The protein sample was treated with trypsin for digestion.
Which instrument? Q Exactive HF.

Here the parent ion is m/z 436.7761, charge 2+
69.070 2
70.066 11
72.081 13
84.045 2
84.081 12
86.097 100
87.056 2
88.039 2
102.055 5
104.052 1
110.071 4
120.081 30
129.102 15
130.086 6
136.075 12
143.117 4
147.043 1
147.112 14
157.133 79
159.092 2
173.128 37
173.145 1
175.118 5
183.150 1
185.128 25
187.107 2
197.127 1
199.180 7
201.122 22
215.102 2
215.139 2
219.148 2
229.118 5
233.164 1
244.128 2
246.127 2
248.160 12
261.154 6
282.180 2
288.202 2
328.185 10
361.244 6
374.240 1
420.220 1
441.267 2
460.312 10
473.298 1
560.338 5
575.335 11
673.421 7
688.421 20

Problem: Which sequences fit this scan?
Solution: AIIDVLTK
How sure: 0.99

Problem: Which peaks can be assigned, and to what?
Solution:
mz,ion
72.081,imm(V)
84.081,imm(K-NH3)
86.097,imm(L/I)
88.039,imm(D)
129.102,y1-H2O
130.086,y1-NH3
147.112,y1
157.133,a2
185.128,b2
187.107,internal DV-CO
197.127,internal LT-H2O
201.122,internal ID-CO
215.102,internal DV
215.139,internal LT
229.118,internal ID
248.160,y2
328.185,internal IDV
361.244,y3
441.267,internal IIDV
460.312,y4
575.335,y5
688.421,y6

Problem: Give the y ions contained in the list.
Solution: y1, y2, y3, y4, y5 and y6.

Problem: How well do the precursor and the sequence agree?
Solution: Calculated m/z: 436.7762; error: -0.3 ppm.

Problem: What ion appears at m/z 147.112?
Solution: The signal at m/z 147.112 corresponds to y1, namely the last residue (K), charge 1+.

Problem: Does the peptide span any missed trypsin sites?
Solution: It has none.